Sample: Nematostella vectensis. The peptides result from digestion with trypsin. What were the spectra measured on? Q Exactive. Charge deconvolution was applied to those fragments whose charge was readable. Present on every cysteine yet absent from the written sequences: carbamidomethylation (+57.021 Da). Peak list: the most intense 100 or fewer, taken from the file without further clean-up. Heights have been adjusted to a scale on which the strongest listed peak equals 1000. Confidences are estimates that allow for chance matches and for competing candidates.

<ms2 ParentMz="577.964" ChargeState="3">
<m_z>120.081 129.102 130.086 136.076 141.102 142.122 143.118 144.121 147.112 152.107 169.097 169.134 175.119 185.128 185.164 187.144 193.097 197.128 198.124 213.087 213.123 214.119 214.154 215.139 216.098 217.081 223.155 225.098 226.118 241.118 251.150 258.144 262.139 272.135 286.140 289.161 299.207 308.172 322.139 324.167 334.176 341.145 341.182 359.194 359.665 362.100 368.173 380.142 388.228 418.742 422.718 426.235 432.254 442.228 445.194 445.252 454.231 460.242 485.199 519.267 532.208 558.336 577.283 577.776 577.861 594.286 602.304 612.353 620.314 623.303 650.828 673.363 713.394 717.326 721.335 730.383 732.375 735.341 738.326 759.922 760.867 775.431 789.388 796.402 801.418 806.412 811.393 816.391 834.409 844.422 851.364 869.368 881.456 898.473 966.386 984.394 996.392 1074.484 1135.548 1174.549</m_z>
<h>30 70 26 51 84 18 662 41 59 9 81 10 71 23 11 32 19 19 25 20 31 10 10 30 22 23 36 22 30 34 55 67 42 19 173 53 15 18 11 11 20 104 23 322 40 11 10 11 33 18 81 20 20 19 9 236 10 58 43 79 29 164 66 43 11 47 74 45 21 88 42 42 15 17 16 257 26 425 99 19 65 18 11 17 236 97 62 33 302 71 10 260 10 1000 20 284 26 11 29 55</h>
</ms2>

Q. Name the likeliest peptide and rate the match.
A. HIGPNTDVPAGDIGVGGR
Confidence: almost certain

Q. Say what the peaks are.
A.
internal PA-CO	141.10
internal PA	169.10
internal VP-CO	169.13
y1	175.12
internal VP	197.13
internal GVG	214.12
internal NT	216.10
internal TD	217.08
a2	223.16
internal PAG	226.12
b2	251.15
y3-NH3	272.14
internal GDI	286.14
y3	289.16
b3	308.17
internal PAGD	341.15
b7-NH3++	359.67
b7++	368.17
y4	388.23
y5	445.25
internal PAGDI	454.23
b5	519.27
y6	558.34
b6-H2O	602.30
b6	620.31
y7	673.36
b7-H2O	717.33
y8	730.38
b7	735.34
y9	801.42
a8	806.41
b8-H2O	816.39
b8	834.41
y10	898.47
b12	1174.55